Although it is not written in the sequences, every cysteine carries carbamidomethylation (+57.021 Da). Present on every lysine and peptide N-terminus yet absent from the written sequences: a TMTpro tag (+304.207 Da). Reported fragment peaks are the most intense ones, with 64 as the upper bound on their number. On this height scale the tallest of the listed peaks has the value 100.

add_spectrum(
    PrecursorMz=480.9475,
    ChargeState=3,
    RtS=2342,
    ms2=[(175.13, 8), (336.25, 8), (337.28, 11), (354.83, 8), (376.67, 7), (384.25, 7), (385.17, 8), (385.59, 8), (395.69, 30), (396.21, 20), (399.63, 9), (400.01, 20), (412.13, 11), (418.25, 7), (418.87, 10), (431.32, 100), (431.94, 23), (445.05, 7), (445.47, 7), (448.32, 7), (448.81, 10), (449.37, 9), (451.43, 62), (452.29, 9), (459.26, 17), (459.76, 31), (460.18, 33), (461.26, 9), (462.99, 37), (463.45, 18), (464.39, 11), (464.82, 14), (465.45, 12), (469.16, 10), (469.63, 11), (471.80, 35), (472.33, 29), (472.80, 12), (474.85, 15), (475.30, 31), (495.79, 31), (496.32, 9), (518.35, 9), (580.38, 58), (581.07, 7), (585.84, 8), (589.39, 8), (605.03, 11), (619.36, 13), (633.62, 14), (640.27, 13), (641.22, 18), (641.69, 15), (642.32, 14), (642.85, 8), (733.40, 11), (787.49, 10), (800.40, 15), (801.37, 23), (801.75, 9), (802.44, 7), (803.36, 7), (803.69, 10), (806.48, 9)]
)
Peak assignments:
| m/z | ion |
|---|---|
| 354.83 | y(4)++ |
| 395.69 | b(6)++ |
| 418.87 | y(5)++ |
| 431.32 | b(7)++ |
| 451.43 | y(1) |
| 452.29 | y(1) M+1 |
| 475.30 | p-H2O+++ |
| 495.79 | b(8)++ |
| 518.35 | b(3) |
| 580.38 | y(2) |
| 733.40 | b(5) |
Candidate: AAASQGAEK
Certainty: 0.99
PTMs: only the fixed ones; Molecular formula: C49[13C]14H107N13[15N]4O20; Calculated mass: 1439.8229 Da; Error: -1.6 ppm; Matched intensity: 34%; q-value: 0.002; Protein: G patch domain-containing protein 8 (GPATCH8, Q9UKJ3); Position in protein: 448-456; Organism: Homo sapiens; Neutral mass: 1439.821 Da

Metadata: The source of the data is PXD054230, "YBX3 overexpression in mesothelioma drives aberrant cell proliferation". Origin (species): Homo sapiens. Sample details: material: cultured cells; extract: OOPS interface (RNA-bound proteins); mixed conditions: mesothelioma patient-derived cell lines 7T, 8T, 13T and healthy primary control cells. Cleavage enzyme: trypsin. Acquisition details: instrument Orbitrap Fusion Lumos, fragmentation CID. Fragment tolerance: 0.5 m/z.